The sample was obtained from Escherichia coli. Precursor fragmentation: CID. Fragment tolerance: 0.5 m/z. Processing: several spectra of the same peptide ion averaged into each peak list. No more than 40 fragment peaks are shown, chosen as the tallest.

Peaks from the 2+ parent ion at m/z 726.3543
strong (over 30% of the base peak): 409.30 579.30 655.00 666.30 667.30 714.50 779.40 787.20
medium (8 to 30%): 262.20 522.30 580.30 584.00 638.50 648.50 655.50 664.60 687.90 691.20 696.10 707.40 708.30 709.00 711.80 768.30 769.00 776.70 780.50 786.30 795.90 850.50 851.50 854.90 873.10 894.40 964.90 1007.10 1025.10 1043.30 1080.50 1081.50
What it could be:
1. EEIDDALSGLFSR 0.99
Mods: none; Share of listed intensity explained: 49%; Bond coverage: 8 of 12; Taxon: Escherichia coli
Labelled peaks:
y2 262.20
y3 409.30
y4 522.30
y5 579.30
y5 iso1 580.30
y6 666.30
y6 iso1 667.30
b7-H2O 768.30
y7 779.40
y7 iso1 780.50
b7 786.30
y8 850.50
y8 iso1 851.50
y10 1080.50
y10 iso1 1081.50